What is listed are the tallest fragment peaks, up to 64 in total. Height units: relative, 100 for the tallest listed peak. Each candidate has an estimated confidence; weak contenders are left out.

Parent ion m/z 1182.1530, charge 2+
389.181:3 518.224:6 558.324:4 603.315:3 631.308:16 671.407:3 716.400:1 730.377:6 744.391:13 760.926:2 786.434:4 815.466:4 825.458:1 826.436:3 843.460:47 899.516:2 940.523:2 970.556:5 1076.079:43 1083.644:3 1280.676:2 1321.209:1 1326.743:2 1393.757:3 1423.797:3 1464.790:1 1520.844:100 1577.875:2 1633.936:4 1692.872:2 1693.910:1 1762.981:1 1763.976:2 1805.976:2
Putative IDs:
1. IVPYQEIPPGWIALDIGPASVK	secure
Mods: none
Formula: C113H175N25O30
Theoretical neutral mass: 2362.2937 Da
Error: -0.9 ppm
Intensity explained: 93%
Backbone bonds with an ion: 12 of 21
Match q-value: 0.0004
Observed mass: 2362.291 Da
Order not shown by the fragments: I1-V2, P3-Q5, G10-W11, G17-K22
Fragment matches: internal PYQ (389.181) | internal PYQE (518.224) | y6+ (558.324) | internal PYQEI (631.308) | y7+ (671.407) | b6+ (730.377) | y15++ (760.926) | y8+ (786.434) | a7+ (815.466) | b7-H2O+ (825.458) | b7-NH3+ (826.436) | b7+ (843.460) | y9+ (899.516) | b8+ (940.523) | y10+ (970.556) | y20++ (1076.079) | y11+ (1083.644) | b11+ (1280.676) | y13+ (1326.743) | b12+ (1393.757) | y14+ (1423.797) | b13+ (1464.790) | y15+ (1520.844) | b14+ (1577.875) | y16+ (1633.936) | b15+ (1692.872) | y17+ (1762.981) | y17+ isotope (1763.976) | b16+ (1805.976)

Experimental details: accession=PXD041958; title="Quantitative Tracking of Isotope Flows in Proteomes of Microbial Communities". The study develops a proteomic stable isotope probing method that identifies and quantifies 15N incorporation into thousands of proteins from microbial community samples. It was validated with acid mine drainage biofilm standards of known 15N enrichment and then used to follow 15N flow from established into regrowing biofilms over time. These runs are repeat injections of one dynamic SIP sample at the first time point. The sample: organism: acid mine drainage microbial community; material: biofilm; time: time point 0; setting: laboratory bioreactor, 40 °C, aerobic. The enzyme used for digestion was trypsin. Measured on LTQ Orbitrap Velos (CID).